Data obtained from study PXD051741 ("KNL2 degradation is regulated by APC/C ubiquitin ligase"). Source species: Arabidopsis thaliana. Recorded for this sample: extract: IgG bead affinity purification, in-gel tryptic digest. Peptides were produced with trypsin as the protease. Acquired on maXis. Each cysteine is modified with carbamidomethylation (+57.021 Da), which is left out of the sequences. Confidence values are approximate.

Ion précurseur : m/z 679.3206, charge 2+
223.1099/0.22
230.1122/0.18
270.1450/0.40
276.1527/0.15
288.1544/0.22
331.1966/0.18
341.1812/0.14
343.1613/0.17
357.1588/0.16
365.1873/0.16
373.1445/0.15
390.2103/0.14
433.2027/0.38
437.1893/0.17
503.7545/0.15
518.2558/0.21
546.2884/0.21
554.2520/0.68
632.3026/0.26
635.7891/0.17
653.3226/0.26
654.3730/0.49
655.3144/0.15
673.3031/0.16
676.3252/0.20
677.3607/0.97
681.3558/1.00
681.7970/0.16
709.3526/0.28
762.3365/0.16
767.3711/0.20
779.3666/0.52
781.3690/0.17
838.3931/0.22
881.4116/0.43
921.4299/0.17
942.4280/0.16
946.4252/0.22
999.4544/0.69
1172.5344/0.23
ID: SVTAGYFNNQEK [0.99]
Monoisotopic mass: 1356.6310 Da
Mass error: -3.2 ppm
Share of listed intensity explained: 27%
Bonds covered: 7 of 11
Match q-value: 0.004
Fragment ions:
999.4544 → y8
779.3666 → y6
270.1450 → b3-H2O
632.3026 → y5
288.1544 → b3
518.2558 → y4
230.1122 → TAG internal
762.3365 → y6-NH3
942.4280 → y7
276.1527 → y2
341.1812 → b4-H2O